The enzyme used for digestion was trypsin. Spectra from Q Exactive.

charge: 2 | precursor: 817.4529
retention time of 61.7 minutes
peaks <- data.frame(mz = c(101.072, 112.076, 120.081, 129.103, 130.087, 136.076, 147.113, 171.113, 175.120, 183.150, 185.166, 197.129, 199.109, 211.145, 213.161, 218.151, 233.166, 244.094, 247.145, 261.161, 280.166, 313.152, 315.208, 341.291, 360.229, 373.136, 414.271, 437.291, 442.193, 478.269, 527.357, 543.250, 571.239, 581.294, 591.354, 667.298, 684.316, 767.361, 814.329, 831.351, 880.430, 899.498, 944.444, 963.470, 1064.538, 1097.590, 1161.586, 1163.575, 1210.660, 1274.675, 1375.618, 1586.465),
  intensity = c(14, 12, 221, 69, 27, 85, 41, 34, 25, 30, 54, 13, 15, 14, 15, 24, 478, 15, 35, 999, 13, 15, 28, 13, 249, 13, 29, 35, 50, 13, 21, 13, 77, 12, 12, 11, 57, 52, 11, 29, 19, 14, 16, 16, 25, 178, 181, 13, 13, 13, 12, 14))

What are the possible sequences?
* IFVIPTNEELM[+15.9949]IAK (99%)

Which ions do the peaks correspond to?
261.161: b2 | 233.166: a2 | 360.229: b3 | 120.081: immonium F | 1161.586: y10 | 1097.590: y10-CH4SO | 571.239: int. PTNEE | 129.103: y1-H2O | 185.166: int. VI-CO | 442.193: int. PTNE | 147.113: y1 | 247.145: int. FV | 171.113: int. PT-CO | 183.150: int. IP-CO | 414.271: y4-CH4SO | 130.087: y1-NH3 | 1064.538: y9 | 218.151: y2 | 527.357: y5-CH4SO | 199.109: int. PT | 213.161: int. VI | 313.152: int. PTN | 244.094: int. NE | 211.145: int. IP | 373.136: int. NEE | 478.269: y4 | 1274.675: y11 | 581.294: y10^2+ | 591.354: y5

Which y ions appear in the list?
y1, y2, y4, y5, y9, y10 and y11.

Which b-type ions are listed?
b2 and b3.